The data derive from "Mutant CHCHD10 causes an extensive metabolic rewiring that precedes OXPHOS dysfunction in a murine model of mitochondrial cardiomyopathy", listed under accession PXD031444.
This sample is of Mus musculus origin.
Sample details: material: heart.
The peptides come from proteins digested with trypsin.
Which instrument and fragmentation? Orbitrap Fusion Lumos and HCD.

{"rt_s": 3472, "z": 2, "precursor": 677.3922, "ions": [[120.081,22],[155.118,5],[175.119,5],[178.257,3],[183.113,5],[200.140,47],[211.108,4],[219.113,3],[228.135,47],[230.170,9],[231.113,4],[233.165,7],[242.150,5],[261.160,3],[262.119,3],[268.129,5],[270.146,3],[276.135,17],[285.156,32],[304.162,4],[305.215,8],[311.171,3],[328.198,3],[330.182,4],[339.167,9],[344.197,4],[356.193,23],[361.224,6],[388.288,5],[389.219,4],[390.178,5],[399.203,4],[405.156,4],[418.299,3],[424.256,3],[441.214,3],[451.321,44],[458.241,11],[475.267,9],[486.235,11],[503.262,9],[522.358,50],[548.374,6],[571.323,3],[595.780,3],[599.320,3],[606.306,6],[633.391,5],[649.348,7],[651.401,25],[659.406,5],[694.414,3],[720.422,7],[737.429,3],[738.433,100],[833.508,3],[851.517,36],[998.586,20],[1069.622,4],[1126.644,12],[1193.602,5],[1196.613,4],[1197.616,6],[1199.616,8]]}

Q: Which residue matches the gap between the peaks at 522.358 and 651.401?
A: That is a gap of 129.043, so it matches glutamate (E) (residue mass 129.043).

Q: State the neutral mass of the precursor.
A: Using (m/z − 1.00728) × 2, the mass is 1352.770 Da.

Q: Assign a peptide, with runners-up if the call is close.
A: NIGAFISEAK[TMTpro]
Confidence in the match: confident, 99%

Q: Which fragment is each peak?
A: 738.433: y4, 522.358: y2, 200.140: a2, 228.135: b2, 451.321: y1, 851.517: y5, 285.156: b3, 651.401: y3, 356.193: b4, 120.081: imm(F), 998.586: y6, 276.135: int. GAF, 1126.644: y8, 486.235: b5-17, 503.262: b5, 339.167: b4-17, 475.267: a5, 305.215: intact tag, 233.165: int. FI-28, 720.422: y4-18, 268.129: b3-17, 633.391: y3-18, 242.150: int. IGA, 389.219: int. IGAF, 1069.622: y7, 211.108: b2-17, 328.198: a4, 261.160: int. FI, 219.113: int. AF, 833.508: y5-18, 599.320: b6-17